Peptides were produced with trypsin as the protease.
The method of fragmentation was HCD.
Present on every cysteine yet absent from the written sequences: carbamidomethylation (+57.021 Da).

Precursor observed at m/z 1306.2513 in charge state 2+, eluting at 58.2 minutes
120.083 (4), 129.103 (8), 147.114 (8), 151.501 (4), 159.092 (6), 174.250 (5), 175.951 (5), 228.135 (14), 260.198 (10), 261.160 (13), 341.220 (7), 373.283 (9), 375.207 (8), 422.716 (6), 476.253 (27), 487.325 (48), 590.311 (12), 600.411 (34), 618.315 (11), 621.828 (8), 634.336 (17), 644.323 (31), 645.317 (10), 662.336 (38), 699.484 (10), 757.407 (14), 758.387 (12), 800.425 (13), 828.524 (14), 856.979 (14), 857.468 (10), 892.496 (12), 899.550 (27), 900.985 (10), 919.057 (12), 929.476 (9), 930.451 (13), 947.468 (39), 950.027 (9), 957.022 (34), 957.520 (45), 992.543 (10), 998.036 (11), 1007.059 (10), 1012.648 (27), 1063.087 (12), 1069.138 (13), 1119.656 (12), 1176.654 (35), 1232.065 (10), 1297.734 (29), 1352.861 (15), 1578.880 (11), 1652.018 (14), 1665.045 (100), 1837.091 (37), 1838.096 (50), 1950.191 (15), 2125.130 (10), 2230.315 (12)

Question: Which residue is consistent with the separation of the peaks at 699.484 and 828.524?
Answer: Difference 129.040, in line with glutamate (E) (residue mass 129.043).

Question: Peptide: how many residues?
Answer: It contains 23 residues.

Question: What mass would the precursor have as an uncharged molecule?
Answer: 2610.488 Da, calculated as (m/z − 1.00728) × 2.

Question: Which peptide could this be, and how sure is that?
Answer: IFNTWLGDPSKNLLLAEVINIIK
Posterior probability: 0.99

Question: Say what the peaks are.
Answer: 147.114 = y1; 260.198 = y2; 373.283 = y3; 487.325 = y4; 600.411 = y5; 699.484 = y6; 828.524 = y7; 899.550 = y8; 1012.648 = y9; 1352.861 = y12; 1665.045 = y15; 1837.091 = y17; 919.057 = y17^2; 1950.191 = y18; 261.160 = b2; 375.207 = b3; 476.253 = b4; 662.336 = b5; 947.468 = b8; 800.425 = b14^2; 856.979 = b15^2; 892.496 = b16^2; 957.022 = b17^2; 1063.087 = b19^2; 1176.654 = b21^2; 129.103 = y1-18; 644.323 = b5-18; 645.317 = b5-17; 757.407 = b6-18; 758.387 = b6-17; 930.451 = b8-17; 998.036 = b18-17^2; 634.336 = a5; 1297.734 = precursor-17^2; 228.135 = NL internal; 341.220 = NLL internal; 120.083 = Imm-F; 159.092 = Imm-W; 957.520 = b17^2+i; 1838.096 = y17+i

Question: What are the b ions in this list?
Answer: b2, b3, b4, b5, b8, b14, b15, b16, b17, b19 and b21.

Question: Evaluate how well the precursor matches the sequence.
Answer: Theory gives m/z 1306.2465; the error is then +3.7 ppm.

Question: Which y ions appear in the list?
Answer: y1, y2, y3, y4, y5, y6, y7, y8, y9, y12, y15, y17 and y18.